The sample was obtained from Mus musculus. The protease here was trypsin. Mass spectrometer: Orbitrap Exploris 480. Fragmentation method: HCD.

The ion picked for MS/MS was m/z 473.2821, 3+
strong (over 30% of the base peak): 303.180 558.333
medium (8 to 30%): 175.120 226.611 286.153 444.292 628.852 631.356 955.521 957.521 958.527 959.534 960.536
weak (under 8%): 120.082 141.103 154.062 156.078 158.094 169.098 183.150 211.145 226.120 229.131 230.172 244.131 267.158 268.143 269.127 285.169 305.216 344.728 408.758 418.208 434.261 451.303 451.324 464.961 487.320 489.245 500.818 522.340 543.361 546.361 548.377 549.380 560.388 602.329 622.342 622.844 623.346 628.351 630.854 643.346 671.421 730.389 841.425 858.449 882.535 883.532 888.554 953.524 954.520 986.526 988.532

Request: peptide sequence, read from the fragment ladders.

Taking the precursor at m/z 473.2821 with its charge of 3+, we get a neutral mass of 1416.824 Da.

y ions in order from the C-terminus, measured from water plus a proton (19.018):
y1 175.120: +156.102 = R
y2 303.180: +128.060 = Q
y3 418.208: +115.028 = D
y4 489.245: +71.037 = A
y5 602.329: +113.084 = L/I
y6 730.389: +128.060 = Q
y7 858.449: +128.060 = Q
y8 957.521: +99.072 = V
Gap from the last y ion to MH+: 460.31 = R with the terminal +304.21

Matched to [TMTpro]-RVQQLADQR, 1416.812 Da calc. The masses do not tell L from I, so that choice is not read from the ladders.

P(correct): 99%
Interpreted peaks:
mz,ion
175.120,y1+
303.180,y2+
418.208,y3+
489.245,y4+
602.329,y5+
730.389,y6+
858.449,y7+
957.521,y8+
560.388,b2+
344.728,b3++
408.758,b4++
500.818,b6++
558.333,b7++
158.094,y1-NH3+
285.169,y2-H2O+
286.153,y2-NH3+
841.425,y7-NH3+
543.361,b2-NH3+
671.421,b3-NH3+
305.216,intact tag
958.527,y8+ 13C